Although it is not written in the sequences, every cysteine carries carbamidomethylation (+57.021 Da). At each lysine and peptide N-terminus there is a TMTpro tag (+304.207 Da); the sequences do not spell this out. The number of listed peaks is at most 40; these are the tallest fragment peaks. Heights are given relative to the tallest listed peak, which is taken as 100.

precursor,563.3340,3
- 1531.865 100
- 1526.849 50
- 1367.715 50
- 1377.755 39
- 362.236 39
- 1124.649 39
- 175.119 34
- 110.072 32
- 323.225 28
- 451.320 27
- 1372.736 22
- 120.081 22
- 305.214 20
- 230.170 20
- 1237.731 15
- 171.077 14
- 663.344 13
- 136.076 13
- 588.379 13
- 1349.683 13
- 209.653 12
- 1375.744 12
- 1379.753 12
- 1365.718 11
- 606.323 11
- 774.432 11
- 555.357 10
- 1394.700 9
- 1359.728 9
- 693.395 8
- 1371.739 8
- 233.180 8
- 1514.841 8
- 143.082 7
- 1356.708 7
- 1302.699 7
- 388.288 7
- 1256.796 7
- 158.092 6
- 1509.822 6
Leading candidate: EKEELLYR
Match probability: 0.90
Molecular formula: C64[13C]14H128N14[15N]4O22; Calculated monoisotopic mass: 1686.9802 Da; Cleavages seen: 4 of 7; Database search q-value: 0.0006; Source protein: Coiled-coil domain-containing protein 69 (CCDC69, A0A9F2WE44); Organism: Python bivittatus
Peak identities: 175.119 (y1) | 693.395 (y5) | 1124.649 (b4) | 1237.731 (b5) | 158.092 (y1-NH3) | 136.076 (Imm-Y) | 305.214 (tag ion)

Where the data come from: Species: Python bivittatus. Sample details: material: heart ventricle tissue; mixed: pooled feeding timepoints (TMT multiplex). Proteolysis was carried out with trypsin. Acquisition instrument: Q Exactive HF-X. Where isotope peaks gave a fragment's charge, it was converted to its singly charged m/z.